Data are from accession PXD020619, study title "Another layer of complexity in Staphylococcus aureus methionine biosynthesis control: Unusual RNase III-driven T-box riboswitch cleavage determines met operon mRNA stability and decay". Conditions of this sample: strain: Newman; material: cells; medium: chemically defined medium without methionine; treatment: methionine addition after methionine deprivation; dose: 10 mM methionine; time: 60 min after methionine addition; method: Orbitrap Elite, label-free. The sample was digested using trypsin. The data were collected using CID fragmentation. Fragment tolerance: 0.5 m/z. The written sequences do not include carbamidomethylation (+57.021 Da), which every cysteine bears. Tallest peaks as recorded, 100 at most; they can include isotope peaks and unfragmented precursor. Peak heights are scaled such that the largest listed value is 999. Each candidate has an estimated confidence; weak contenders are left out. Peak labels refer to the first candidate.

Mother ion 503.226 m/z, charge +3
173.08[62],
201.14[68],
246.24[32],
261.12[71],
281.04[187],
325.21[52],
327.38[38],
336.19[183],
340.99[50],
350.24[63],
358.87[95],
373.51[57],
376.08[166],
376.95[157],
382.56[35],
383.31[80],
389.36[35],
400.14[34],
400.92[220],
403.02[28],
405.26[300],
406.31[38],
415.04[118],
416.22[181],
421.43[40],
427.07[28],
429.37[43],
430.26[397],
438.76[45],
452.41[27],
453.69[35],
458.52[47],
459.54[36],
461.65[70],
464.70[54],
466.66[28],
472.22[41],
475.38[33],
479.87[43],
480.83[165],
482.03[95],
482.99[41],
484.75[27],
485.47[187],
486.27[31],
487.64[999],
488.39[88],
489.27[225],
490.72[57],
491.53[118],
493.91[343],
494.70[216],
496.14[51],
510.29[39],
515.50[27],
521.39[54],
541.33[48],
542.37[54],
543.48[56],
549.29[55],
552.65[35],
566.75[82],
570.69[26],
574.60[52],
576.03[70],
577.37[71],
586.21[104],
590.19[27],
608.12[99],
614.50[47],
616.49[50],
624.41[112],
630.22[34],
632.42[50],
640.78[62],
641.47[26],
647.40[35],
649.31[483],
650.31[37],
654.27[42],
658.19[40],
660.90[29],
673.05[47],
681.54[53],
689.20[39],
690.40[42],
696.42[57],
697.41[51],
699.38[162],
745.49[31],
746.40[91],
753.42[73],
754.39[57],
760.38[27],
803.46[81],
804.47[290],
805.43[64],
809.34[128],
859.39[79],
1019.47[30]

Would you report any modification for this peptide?
The answer is no.

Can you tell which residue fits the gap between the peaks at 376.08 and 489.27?
A gap of 113.19 fits leucine or isoleucine (L/I), residue mass 113.08.

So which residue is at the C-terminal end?
Lysine (K).

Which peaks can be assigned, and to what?
261.12 is y2, 376.08 is y3, 405.26 is y6^2, 430.26 is b7^2, 489.27 is y4, 566.75 is b9^2, 586.21 is b5, 608.12 is y9^2, 624.41 is b10^2, 649.31 is y5, 650.31 is y5 isotope, 699.38 is b6, 809.34 is y6, 859.39 is b7, 1019.47 is b8

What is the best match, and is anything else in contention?
GVHYEICCIDNK
Est. probability: 99%
Not ruled out: -